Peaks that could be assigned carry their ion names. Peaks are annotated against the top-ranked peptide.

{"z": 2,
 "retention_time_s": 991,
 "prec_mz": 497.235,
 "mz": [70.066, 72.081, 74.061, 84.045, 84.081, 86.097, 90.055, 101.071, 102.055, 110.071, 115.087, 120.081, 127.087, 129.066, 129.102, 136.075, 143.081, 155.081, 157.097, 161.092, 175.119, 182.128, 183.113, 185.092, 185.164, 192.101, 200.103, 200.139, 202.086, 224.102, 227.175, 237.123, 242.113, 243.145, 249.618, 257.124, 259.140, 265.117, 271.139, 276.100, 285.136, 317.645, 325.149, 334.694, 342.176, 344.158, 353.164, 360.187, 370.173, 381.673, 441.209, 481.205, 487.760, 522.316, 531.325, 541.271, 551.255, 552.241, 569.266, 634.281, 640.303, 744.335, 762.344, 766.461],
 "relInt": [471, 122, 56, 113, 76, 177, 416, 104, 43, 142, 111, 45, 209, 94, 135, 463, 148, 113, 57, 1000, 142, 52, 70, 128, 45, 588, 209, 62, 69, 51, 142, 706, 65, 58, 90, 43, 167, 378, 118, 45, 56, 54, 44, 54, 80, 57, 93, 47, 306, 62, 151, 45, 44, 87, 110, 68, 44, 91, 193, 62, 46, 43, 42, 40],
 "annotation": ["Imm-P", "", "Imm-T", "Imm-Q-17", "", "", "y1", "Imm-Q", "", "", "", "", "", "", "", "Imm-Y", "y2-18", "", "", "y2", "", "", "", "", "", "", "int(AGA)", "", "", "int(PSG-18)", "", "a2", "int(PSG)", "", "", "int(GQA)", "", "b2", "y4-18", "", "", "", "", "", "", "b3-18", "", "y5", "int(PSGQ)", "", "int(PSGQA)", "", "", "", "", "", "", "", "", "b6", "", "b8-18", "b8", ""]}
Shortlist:
- YTPSGQAGAAA (prob. 99%)
Monoisotopic mass: 992.4563 Da
Intensity explained: 55%
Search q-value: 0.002
Source protein: Fructose-bisphosphate aldolase A (ALDOA, P04075)
Residues: 343-353
Peptide ends: one end was not made by the enzyme

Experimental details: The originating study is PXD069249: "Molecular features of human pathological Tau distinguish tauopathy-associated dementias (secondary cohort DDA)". Species: Homo sapiens. Sample conditions: material: brain tissue, Brodmann area 39; extract: sarkosyl-insoluble fraction; clinical group: corticobasal degeneration. The digesting enzyme was trypsin. MS/MS on Q Exactive HF, fragmentation by HCD.